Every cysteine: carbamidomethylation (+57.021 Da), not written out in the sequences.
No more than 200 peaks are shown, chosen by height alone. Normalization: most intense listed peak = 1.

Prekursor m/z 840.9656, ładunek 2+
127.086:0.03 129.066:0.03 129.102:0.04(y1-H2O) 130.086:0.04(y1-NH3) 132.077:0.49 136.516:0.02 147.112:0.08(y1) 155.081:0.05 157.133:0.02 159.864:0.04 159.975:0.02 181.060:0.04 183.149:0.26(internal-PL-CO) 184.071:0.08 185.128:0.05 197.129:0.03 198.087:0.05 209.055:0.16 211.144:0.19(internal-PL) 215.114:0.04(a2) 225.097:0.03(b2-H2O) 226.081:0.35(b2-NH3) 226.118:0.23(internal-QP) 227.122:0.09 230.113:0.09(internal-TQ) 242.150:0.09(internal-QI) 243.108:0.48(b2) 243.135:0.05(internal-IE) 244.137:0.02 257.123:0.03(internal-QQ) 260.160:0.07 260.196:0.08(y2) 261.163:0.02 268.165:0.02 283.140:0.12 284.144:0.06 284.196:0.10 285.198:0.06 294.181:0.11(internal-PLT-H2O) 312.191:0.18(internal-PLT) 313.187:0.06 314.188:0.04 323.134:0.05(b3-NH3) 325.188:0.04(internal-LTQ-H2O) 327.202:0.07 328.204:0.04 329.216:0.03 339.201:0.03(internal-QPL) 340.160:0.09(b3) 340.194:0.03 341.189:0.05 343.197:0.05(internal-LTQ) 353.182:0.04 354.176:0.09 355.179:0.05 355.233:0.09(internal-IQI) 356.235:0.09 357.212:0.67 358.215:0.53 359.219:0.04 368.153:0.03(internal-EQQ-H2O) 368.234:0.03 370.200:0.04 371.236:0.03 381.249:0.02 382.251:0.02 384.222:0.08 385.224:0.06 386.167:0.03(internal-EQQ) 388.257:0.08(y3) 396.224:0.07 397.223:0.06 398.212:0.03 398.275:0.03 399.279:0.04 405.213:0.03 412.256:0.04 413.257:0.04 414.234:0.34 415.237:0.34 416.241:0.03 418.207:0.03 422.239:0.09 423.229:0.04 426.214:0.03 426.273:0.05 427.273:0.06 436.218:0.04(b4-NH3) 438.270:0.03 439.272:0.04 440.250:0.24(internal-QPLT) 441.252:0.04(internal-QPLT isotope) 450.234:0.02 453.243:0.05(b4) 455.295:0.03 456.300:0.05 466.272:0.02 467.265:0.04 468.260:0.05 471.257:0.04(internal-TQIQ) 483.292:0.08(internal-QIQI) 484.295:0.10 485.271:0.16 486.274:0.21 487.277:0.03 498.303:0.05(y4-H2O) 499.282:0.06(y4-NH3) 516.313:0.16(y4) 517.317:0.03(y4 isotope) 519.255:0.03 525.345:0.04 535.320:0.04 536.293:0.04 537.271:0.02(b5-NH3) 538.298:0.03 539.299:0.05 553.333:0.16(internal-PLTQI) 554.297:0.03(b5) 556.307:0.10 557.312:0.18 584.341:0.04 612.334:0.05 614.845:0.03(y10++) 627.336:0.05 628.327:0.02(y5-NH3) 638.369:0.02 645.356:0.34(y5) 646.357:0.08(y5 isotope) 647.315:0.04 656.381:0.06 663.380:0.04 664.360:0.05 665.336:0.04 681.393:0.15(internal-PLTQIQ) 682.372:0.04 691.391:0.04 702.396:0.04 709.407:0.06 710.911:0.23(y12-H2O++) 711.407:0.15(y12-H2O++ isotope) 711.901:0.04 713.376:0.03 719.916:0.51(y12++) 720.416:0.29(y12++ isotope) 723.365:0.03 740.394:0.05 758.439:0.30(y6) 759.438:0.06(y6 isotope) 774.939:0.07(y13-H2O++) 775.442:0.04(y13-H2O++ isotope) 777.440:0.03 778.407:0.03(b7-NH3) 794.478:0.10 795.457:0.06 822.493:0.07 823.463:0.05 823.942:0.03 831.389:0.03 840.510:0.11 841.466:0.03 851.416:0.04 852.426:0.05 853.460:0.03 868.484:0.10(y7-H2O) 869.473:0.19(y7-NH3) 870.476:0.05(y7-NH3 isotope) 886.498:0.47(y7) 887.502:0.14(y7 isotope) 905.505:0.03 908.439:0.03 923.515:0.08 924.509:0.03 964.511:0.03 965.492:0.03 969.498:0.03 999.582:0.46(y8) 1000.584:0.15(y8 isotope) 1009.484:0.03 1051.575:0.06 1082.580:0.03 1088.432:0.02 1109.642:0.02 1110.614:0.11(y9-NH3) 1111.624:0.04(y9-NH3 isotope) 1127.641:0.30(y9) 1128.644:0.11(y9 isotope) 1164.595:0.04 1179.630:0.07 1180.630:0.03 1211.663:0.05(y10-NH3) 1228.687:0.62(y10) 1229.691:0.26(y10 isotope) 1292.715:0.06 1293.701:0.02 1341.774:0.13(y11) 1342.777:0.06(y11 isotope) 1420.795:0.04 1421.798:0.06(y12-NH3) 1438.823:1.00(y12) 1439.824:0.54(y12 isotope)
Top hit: NQPLTQIQIEQQLK, 0.99
Modified residues: none
Molecular formula: C73H125N21O24
Calculated mass: 1679.9206 Da
Explained intensity: 57%
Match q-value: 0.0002
From protein: Porphyromonas-type peptidyl-arginine deiminase superfamily (PBR_1895, D8DUY9)
Precursor neutral mass: 1679.917 Da

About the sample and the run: The material is from Segatella baroniae B14. Cleaved with trypsin. The instrument was Q Exactive HF, and the fragmentation method was HCD.